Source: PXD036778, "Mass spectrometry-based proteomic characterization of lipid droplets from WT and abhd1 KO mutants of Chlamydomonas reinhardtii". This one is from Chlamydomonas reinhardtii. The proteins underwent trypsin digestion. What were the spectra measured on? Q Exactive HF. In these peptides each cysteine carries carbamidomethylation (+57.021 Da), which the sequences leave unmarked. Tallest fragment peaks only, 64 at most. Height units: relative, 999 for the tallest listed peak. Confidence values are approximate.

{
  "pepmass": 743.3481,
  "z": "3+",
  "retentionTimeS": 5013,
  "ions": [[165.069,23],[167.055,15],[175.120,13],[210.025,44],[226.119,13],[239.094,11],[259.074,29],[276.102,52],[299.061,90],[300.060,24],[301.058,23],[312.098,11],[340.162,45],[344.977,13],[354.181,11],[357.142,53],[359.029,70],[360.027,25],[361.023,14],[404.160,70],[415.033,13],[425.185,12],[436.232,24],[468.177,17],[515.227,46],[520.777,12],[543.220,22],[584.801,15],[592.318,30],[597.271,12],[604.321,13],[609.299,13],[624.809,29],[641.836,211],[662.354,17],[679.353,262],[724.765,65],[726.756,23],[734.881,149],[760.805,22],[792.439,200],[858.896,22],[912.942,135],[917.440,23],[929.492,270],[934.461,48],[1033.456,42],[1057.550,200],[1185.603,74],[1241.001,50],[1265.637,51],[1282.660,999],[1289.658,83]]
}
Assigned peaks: 175.120 (y1+) | 436.232 (y3+) | 592.318 (y5+) | 679.353 (y6+) | 792.439 (y7+) | 929.492 (y8+) | 1057.550 (y9+) | 1185.603 (y10+) | 1282.660 (y11+) | 641.836 (y11++) | 734.881 (y12++) | 912.942 (y16++) | 276.102 (b2+) | 404.160 (b3+) | 520.777 (y9-NH3++) | 584.801 (y10-NH3++) | 1265.637 (y11-NH3+) | 259.074 (b2-NH3+) | 340.162 (b3-CH4SO+) | 226.119 (internal QP) | 357.142 (internal PSGD) | 543.220 (internal PSGDW) | 604.321 (internal PQQHI)
Best candidate: M(ox)QQPSGDWPQQHISGVFNR
P(correct): 99%
Modified residues: oxidation on M1 | Elemental formula: C96H142N30O30S | Precursor mass error: -0.2 ppm | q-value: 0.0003 | Species: Chlamydomonas reinhardtii